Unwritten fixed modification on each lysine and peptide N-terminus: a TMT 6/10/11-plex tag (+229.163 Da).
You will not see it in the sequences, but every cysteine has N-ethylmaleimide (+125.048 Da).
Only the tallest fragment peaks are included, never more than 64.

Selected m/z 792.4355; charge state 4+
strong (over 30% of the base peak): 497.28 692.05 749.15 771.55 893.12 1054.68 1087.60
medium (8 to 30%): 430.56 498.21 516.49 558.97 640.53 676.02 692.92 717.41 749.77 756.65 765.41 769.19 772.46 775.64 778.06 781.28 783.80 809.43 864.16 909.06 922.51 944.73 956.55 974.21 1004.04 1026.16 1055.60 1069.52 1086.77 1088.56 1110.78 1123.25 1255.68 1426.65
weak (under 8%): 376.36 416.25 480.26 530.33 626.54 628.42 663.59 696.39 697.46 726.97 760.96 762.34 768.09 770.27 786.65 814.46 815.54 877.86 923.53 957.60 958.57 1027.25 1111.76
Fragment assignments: y11²⁺ (692.05) | b14²⁺ (893.12) | y18²⁺ (1054.68) | b18-H2O²⁺ (1087.60) | y15²⁺ (909.06) | y19²⁺ (1123.25) | b6 (922.51) | y16²⁺ (944.73) | b9²⁺ (640.53) | b10²⁺ (676.02) | y17²⁺ (1026.16) | y12²⁺ (749.77) | b5 (809.43) | b8²⁺ (558.97) | b19³⁺ (765.41) | y5 (775.64) | y2-NH3 (416.25) | y7-NH3 (958.57) | b6 isotope (923.53) | y1 (376.36) | y4-H2O (628.42) | b4 (696.39) | y10²⁺ (663.59)
Proposed peptide: SHIEIIHGYATFADGPRPTVEVNGK
Conf.: 0.99
Other candidates: -
Formula: C137[13C]8H226N36[15N]2O41
Monoisotopic mass: 3165.6977 Da
Explained intensity: 50%
Backbone bonds with an ion: 13 of 24
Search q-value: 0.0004
Taxon: Mus musculus
Residues the ladder does not order: S1-E4, T11-A13, P16-T19, E21-G24

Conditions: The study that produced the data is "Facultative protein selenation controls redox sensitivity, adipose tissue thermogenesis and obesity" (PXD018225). organism=Mus musculus. Peptides were generated by digestion with trypsin. Instrument: LTQ Orbitrap Velos (fragmentation by CID). Fragments were measured at unit resolution, so match them within 0.5 m/z.